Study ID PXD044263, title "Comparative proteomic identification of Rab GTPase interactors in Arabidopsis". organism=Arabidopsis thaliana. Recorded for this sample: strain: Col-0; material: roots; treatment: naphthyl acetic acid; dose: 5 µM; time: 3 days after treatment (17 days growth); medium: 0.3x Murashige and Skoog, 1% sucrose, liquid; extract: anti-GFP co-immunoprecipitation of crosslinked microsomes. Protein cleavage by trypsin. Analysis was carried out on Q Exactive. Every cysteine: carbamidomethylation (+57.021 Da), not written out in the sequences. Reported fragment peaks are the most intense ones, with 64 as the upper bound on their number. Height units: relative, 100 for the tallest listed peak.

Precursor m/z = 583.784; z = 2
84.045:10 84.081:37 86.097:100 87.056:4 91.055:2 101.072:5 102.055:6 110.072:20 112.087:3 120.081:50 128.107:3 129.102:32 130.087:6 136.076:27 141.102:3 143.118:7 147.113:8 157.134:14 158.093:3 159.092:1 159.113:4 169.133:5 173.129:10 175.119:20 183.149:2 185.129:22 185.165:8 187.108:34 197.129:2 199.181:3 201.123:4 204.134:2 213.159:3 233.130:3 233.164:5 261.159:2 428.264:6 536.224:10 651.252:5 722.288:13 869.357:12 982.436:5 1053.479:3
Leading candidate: IALFADNSCR
Posterior probability: 0.99
Mods: only the fixed ones | Chemical formula: C49H79N15O16S | Monoisotopic mass: 1165.5550 Da | Cleavages seen: 7 of 9 | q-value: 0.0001 | Measured neutral mass: 1165.553 Da
Labelled peaks: y1 175.119 | y4 536.224 | y5 651.252 | y6 722.288 | y7 869.357 | y8 982.436 | y9 1053.479 | b2 185.129 | y1-NH3 158.093 | a2 157.134 | int. LF-CO 233.164 | int. LF 261.159 | imm L/I 86.097 | imm N 87.056 | imm R-NH3 112.087 | imm F 120.081